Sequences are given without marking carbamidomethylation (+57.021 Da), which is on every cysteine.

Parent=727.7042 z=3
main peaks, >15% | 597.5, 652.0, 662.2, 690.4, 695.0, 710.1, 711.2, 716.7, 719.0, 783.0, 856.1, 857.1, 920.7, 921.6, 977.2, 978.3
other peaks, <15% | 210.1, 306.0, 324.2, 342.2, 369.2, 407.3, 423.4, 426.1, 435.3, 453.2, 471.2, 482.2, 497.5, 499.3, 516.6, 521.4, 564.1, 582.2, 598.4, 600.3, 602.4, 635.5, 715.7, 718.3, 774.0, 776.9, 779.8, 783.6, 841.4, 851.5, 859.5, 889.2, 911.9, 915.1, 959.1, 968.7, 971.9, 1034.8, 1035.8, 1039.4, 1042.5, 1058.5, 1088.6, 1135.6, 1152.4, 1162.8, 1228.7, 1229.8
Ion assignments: 324.2 = b_3-H2O, 342.2 = b_3, 423.4 = y_3, 453.2 = b_4-H2O, 471.2 = b_4, 497.5 = y_8(2+), 597.5 = y_10(2+), 600.3 = b_5-H2O, 652.0 = y_16(3+), 662.2 = y_11(2+), 690.4 = y_17(3+), 841.4 = b_7-H2O, 856.1 = y_14(2+), 859.5 = b_7, 911.9 = y_15-NH3(2+) or y_15-H2O(2+), 920.7 = y_15(2+), 977.2 = y_16(2+), 1034.8 = y_17(2+)
ID: (+42.01)-ADLEM(+15.99)QIESLKEELAYLK
P(correct): 85%
Modifications: acetylation on the N-terminus and oxidation on M5 | Elemental formula: C96H157N21O34S | Precursor mass error: -0.7 ppm | Cleavages seen: 8 of 17 | Protein: Keratin, type I cytoskeletal 14 (KRT14, P02533) | Precursor neutral mass: 2180.091 Da

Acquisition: Sample source (organism): Arabidopsis thaliana. Digestion of the proteins employed trypsin. Instrument used: LTQ Orbitrap Velos. Fragments were measured at unit resolution, so match them within 0.5 m/z.